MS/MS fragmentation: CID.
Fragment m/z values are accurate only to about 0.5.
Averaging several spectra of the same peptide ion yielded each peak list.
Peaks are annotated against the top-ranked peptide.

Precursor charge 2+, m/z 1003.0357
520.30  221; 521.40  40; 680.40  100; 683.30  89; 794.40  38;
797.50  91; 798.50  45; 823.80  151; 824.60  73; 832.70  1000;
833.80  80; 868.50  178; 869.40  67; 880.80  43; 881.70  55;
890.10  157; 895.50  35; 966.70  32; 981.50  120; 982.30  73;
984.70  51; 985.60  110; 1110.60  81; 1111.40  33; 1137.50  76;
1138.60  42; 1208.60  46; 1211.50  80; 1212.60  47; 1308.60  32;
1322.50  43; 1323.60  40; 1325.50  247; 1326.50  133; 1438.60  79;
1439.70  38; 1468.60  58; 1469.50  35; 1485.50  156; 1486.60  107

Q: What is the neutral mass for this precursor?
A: 2004.057 Da, the result of (m/z minus 1.00728) times 2.

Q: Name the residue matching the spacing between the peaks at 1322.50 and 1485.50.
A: The spacing comes out at 163.00. That corresponds to tyrosine (Y), residue mass 163.06.

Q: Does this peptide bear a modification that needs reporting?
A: The answer is no.

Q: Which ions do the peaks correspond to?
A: 520.30 y_4, 683.30 y_5, 797.50 y_6, 868.50 y_7, 981.50 y_8, 1110.60 y_9, 1211.50 y_10, 1325.50 y_11, 1438.60 y_12, 832.70 y_14²⁺, 890.10 y_15²⁺, 680.40 b_6, 794.40 b_7, 895.50 b_8, 1137.50 b_10, 1208.60 b_11, 1322.50 b_12, 1485.50 b_13, 1308.60 y_11-NH3, 1468.60 b_13-NH3, 521.40 y_4+i, 798.50 y_6+i, 869.40 y_7+i, 1111.40 y_9+i, 1138.60 b_10+i, 1212.60 y_10+i, 1323.60 b_12+i, 1326.50 y_11+i, 1439.70 y_12+i, 1469.50 b_13-NH3+i, 1486.60 b_13+i

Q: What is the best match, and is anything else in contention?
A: LLDPQINTEIANYPIYK
How sure: secure, 99%

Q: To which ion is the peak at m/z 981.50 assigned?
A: The ion y_8 accounts for m/z 981.50: the last 8 residues (IANYPIYK), charge 1+.

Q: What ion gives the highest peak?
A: m/z 832.70 is y_14²⁺: the last 14 residues (PQINTEIANYPIYK), charge 2+.

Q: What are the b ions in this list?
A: b6, b7, b8, b10, b11, b12 and b13.